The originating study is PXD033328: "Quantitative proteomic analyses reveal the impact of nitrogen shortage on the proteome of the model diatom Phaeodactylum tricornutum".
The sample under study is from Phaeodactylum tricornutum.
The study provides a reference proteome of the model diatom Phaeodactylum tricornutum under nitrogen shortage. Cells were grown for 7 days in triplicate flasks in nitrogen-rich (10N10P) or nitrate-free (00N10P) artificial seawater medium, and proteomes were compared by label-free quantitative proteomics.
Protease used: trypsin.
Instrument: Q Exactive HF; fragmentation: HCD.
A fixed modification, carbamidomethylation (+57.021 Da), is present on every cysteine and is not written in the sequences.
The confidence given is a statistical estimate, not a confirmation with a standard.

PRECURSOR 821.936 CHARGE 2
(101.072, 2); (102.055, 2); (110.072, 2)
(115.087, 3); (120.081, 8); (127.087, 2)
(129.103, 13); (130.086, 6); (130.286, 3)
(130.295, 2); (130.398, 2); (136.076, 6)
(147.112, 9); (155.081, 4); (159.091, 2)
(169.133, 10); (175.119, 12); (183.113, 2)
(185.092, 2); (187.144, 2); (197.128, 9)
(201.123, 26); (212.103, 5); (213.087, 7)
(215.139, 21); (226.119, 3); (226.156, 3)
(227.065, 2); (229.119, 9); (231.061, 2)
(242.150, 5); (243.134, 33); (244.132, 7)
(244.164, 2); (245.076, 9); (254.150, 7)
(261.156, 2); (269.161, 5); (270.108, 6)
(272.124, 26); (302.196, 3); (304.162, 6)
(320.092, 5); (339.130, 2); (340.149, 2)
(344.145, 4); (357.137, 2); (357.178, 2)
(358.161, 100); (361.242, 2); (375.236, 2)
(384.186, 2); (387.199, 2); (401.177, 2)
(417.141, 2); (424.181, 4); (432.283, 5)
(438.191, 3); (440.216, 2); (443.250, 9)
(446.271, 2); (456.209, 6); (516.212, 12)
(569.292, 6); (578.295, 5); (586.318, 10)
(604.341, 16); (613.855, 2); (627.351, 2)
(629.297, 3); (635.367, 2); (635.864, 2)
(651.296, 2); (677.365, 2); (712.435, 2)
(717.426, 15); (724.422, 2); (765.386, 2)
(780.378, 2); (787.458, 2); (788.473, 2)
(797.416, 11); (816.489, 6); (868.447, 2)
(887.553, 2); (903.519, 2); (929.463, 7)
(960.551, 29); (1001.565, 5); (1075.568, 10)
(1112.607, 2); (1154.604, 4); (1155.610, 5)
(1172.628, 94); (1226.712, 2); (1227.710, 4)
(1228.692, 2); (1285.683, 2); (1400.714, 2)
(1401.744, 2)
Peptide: IEDIPDGSVIGTASLR
Chance of being right: 99%
PTMs: none
Elemental formula: C70H119N19O26
Matched intensity: 60%
Backbone bonds with an ion: 13 of 15
Source protein: Porphobilinogen deaminase, chloroplastic (PTTT1_LOCUS54484, A0A8J9TGU4)
Position in protein: 125-140
Measured neutral mass: 1641.857 Da
Order not fixed by the main ion series: G11-T12, S14-L15
Peak identities:
b3: 358.161
y12: 1172.628
b2: 243.134
y10: 960.551
int. SL: 201.123
a2: 215.139
y6: 604.341
y7: 717.426
y1: 175.119
y11: 1075.568
int. ED: 245.076
int. DI: 229.119
int. PD: 213.087
int. PDGSV: 456.209
int. PDG: 270.108
y8: 816.489
int. PDGSVI: 569.292
y12-NH3²⁺: 578.295
y12-NH3: 1155.610
y12-H2O: 1154.604
y9: 903.519
int. PD-CO: 185.092
y3: 375.236
int. SL-H2O: 183.113
immonium E: 102.055
y14: 1400.714
int. ED-H2O: 227.065
y4: 446.271
y15²⁺: 765.386
b3-H2O: 340.149